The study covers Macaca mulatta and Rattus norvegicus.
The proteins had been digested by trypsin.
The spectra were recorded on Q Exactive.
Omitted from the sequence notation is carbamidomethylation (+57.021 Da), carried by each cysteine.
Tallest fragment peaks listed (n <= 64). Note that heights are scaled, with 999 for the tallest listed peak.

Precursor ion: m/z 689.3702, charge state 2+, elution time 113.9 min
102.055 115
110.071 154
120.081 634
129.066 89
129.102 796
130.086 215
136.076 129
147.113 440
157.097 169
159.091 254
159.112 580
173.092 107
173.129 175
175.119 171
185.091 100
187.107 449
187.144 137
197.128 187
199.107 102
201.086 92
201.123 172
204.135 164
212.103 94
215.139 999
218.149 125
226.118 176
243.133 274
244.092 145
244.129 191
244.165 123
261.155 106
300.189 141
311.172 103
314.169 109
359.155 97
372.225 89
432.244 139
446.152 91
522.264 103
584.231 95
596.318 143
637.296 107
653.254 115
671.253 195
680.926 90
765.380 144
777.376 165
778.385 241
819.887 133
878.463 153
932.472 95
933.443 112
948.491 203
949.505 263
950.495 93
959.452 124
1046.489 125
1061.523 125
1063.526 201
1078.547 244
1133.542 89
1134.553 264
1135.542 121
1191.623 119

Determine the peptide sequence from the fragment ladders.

A neutral mass of 1376.726 Da follows from the precursor at m/z 689.3702 with charge 2+.

y series from the C-terminal end, starting value H2O + H+ (19.018):
y1 147.113: +128.095 = K
y2 261.155: +114.042 = N
y4 522.264: +261.109 = possibly F + N (order not shown)
y5 637.296: +115.032 = D
y6 765.380: +128.084 = K
y7 878.463: +113.083 = L/I
y8 949.505: +71.042 = A
y9 1078.547: +129.042 = E
y10 1191.623: +113.076 = L/I
Step from the final y ion to the whole peptide (MH+): 186.11 = possibly S + V (order not shown)

b series, N-terminal residue first, counted from a proton (1.007):
b2 187.107: +186.100 = possibly S + V (order not shown)
b3 300.189: +113.082 = L/I

Sequence with mass gaps: <186.100>LEALKD<261.109>NK. L is written for L/I.

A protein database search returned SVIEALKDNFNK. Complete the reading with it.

SV weighs 186.100, for the gap of 186.100.
NF weighs 261.111, for the gap of 261.109.
Peptide mass: 1376.730 Da (calculated).

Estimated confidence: high
Identified fragments: y1 = 147.11 | y2 = 261.16 | y4 = 522.26 | y5 = 637.30 | y6 = 765.38 | y7 = 878.46 | y8 = 949.51 | y9 = 1078.55 | y10 = 1191.62 | y10++ = 596.32 | b2 = 187.11 | b3 = 300.19 | y1-H2O = 129.10 | y1-NH3 = 130.09 | y2-NH3 = 244.13 | y8-NH3 = 932.47 | y9-NH3 = 1061.52 | a2 = 159.11 | internal-IEA = 314.17 | E immonium = 102.06 | F immonium = 120.08